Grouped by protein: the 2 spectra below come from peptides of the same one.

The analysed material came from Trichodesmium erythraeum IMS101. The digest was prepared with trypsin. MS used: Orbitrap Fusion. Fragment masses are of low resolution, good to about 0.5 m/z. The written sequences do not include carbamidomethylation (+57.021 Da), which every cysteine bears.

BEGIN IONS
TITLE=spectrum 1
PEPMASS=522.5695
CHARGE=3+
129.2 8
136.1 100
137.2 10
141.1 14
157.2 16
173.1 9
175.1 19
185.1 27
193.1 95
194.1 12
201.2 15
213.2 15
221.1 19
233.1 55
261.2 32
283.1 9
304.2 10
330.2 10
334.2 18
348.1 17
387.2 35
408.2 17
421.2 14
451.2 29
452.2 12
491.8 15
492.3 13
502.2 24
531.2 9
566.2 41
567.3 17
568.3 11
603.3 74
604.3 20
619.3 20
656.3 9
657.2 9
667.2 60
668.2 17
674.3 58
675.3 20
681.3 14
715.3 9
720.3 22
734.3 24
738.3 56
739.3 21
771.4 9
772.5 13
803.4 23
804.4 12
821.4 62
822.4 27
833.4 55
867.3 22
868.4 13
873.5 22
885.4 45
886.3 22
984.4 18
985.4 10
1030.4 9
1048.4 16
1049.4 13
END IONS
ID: GYISPYFATDM(ox)ER (near certain, 99%)
Assignments: {"136.1": "immonium Y", "175.1": "y1", "193.1": "a2", "221.1": "b2", "304.2": "y2", "334.2": "b3", "421.2": "b4", "451.2": "y3", "452.2": "y3 13C", "491.8": "b9-H2O 2+", "566.2": "y4", "567.3": "y4 13C", "667.2": "y5", "668.2": "y5 13C", "681.3": "b6", "720.3": "y6-H2O", "738.3": "y6", "739.3": "y6 13C", "885.4": "y7", "886.3": "y7 13C", "1048.4": "y8", "1049.4": "y8 13C"}

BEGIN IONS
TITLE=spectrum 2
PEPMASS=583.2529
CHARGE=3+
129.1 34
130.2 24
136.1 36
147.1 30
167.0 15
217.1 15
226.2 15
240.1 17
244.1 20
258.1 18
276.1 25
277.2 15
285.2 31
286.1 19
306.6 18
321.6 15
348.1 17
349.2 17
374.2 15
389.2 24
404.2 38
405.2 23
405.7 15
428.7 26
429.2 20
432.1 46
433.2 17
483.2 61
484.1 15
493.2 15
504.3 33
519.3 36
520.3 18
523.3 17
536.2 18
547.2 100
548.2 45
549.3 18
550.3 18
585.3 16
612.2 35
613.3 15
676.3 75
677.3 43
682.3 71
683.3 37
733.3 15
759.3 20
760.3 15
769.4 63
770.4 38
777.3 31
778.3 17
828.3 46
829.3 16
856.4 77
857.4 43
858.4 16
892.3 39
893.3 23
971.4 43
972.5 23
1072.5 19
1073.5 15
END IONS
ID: RQM(ox)DETDSSYDKEK (near certain, 99%)
Assignments: {"129.1": "y1-H2O or a1", "136.1": "immonium Y", "147.1": "y1", "217.1": "b3 2+", "258.1": "y2-H2O", "276.1": "y2", "285.2": "b2", "389.2": "b6 2+", "404.2": "y3", "428.7": "y7 2+", "432.1": "b3", "433.2": "b3 13C", "519.3": "y4", "547.2": "b4", "548.2": "b4 13C", "676.3": "b5", "677.3": "b5 13C", "682.3": "y5", "683.3": "y5 13C", "759.3": "b6-H2O", "769.4": "y6", "770.4": "y6 13C", "777.3": "b6", "778.3": "b6 13C", "856.4": "y7", "857.4": "y7 13C", "892.3": "b7", "893.3": "b7 13C", "971.4": "y8", "972.5": "y8 13C", "1072.5": "y9", "1073.5": "y9 13C"}

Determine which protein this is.
Chaperonin GroEL 2 (groEL2, Q10WQ4).

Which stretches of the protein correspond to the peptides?
GYISPYFATDMER (197-209), RQMDETDSSYDKEK (349-362).

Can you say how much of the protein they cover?
Covered residues: 27/544 (5%).